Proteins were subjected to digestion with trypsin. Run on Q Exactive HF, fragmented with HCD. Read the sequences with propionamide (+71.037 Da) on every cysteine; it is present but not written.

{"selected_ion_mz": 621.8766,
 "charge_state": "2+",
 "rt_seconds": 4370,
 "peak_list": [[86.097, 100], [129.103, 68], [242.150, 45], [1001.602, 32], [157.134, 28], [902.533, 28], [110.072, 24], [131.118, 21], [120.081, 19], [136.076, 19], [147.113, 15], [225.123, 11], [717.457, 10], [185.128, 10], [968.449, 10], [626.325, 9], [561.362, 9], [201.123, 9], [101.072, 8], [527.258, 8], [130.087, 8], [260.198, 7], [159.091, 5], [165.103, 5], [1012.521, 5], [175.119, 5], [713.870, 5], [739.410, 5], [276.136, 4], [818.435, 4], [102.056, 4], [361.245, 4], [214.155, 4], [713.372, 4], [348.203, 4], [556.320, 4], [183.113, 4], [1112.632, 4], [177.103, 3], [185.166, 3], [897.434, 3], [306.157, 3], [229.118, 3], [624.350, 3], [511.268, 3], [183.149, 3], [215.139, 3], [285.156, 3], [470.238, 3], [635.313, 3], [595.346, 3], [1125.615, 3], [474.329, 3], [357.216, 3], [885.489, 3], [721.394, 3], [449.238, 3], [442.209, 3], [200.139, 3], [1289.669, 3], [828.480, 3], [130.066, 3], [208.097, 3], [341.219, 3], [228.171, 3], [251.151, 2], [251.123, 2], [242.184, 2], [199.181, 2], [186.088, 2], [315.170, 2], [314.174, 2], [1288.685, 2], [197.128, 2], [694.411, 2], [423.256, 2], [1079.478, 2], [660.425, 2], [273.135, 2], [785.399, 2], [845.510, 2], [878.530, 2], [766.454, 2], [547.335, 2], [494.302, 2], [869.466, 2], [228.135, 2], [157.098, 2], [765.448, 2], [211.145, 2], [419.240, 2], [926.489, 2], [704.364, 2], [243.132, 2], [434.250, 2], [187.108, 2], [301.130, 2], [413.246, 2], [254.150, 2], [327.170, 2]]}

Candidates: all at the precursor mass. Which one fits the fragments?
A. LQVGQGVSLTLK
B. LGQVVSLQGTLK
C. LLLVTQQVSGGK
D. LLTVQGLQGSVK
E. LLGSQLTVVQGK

Select A (LQVGQGVSLTLK). Matched b and y ions: 13 for A, 5 for B, 1 for C, 1 for D and 1 for E.

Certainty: very high, 99%
Peak identities: 147.113 is y1, 260.198 is y2, 361.245 is y3, 474.329 is y4, 561.362 is y5, 660.425 is y6, 717.457 is y7, 845.510 is y8, 423.256 is y8²⁺, 902.533 is y9, 1001.602 is y10, 242.150 is b2, 341.219 is b3, 129.103 is y1-H2O, 130.087 is y1-NH3, 828.480 is y8-NH3, 1112.632 is y11-NH3, 225.123 is b2-NH3, 214.155 is a2, 157.098 is internal-VG, 183.113 is internal-SL-H2O, 186.088 is internal-GQ, 187.108 is internal-VS, 197.128 is internal-LT-H2O, 200.139 is internal-QV-CO, 201.123 is internal-SL, 215.139 is internal-LT, 228.135 is internal-QV, 285.156 is internal-QVG, 357.216 is internal-GVSL, 86.097 is imm. L/I, 101.072 is imm. Q